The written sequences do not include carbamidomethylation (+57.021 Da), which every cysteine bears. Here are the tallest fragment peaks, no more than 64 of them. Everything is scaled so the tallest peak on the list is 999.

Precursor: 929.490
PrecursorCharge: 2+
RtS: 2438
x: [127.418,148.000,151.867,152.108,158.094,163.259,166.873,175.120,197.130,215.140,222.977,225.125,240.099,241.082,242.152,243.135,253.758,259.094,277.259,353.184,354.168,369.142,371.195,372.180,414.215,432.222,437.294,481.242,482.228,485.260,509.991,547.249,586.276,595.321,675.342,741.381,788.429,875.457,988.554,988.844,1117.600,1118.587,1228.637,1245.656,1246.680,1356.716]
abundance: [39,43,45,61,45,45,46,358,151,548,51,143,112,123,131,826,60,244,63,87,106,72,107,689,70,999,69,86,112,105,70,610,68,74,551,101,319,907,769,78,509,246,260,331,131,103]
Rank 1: LEELQQELSLKDQER
Confidence in the match: 90%
Modified residues: none
Calculated mass: 1856.9480 Da
Bonds covered: 12 of 14
From protein: Leucine-rich repeat-containing protein 45 (LRRC45, Q96CN5)
Position in protein: 551-565
Neutral mass: 1856.965 Da
Residues whose order the peaks leave open: L1-E2, Q13-E14
Marked peaks: y3+ = 432.222, y7+ = 875.457, b2+ = 243.135, y8+ = 988.554, b3+ = 372.180, y4+ = 547.249, y5+ = 675.342, a2+ = 215.140, y9+ = 1117.600, y1+ = 175.120, y10+ = 1245.656, y6+ = 788.429, y10-NH3+ = 1228.637, internal EE = 259.094, b2-H2O+ = 225.125, internal LQ = 242.152, internal EE-H2O = 241.082, internal ELQ = 371.195, b3-H2O+ = 354.168, b4+ = 485.260, b6+ = 741.381, internal ELQ-H2O = 353.184, y3-H2O+ = 414.215, y1-NH3+ = 158.094

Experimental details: Species of origin: Homo sapiens. Protease for the digest: trypsin. Ions fragmented via HCD.